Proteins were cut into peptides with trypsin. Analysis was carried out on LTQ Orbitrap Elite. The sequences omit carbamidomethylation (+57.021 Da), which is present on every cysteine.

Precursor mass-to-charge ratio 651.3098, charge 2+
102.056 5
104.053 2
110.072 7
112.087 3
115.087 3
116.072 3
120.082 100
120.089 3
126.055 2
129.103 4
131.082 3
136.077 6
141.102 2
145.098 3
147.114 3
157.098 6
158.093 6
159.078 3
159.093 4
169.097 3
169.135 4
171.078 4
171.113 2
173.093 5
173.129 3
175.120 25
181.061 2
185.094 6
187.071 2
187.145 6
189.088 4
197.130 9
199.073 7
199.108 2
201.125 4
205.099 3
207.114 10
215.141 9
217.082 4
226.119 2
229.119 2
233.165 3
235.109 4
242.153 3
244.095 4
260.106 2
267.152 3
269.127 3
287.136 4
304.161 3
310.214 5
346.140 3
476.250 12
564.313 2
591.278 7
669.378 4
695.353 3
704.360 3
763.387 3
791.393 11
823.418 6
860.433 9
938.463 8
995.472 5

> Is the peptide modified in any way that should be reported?
No reportable modification.

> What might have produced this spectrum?
ESFFSLDATER
Probability correct: 0.99

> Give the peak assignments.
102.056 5 a1+
104.053 2 none
110.072 7 none
112.087 3 immonium R-NH3
115.087 3 none
116.072 3 none
120.082 100 immonium F
120.089 3 none
126.055 2 none
129.103 4 none
131.082 3 none
136.077 6 none
141.102 2 none
145.098 3 internal AT-CO
147.114 3 none
157.098 6 none
158.093 6 y1-NH3+
159.078 3 internal DA-CO
159.093 4 none
169.097 3 none
169.135 4 none
171.078 4 none
171.113 2 none
173.093 5 internal AT
173.129 3 internal SL-CO
175.120 25 y1+
181.061 2 none
185.094 6 none
187.071 2 internal DA
187.145 6 none
189.088 4 a2+
197.130 9 none
199.073 7 b2-H2O+
199.108 2 none
201.125 4 internal SL
205.099 3 none
207.114 10 internal SF-CO
215.141 9 none
217.082 4 b2+
226.119 2 none
229.119 2 internal LD
233.165 3 none
235.109 4 internal SF
242.153 3 none
244.095 4 none
260.106 2 none
267.152 3 none
269.127 3 none
287.136 4 y2-NH3+
304.161 3 y2+
310.214 5 none
346.140 3 b3-H2O+
476.250 12 y4+
564.313 2 none
591.278 7 y5+
669.378 4 none
695.353 3 none
704.360 3 y6+
763.387 3 none
791.393 11 y7+
823.418 6 none
860.433 9 none
938.463 8 y8+
995.472 5 none

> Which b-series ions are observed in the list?
b2.

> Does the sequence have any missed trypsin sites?
No.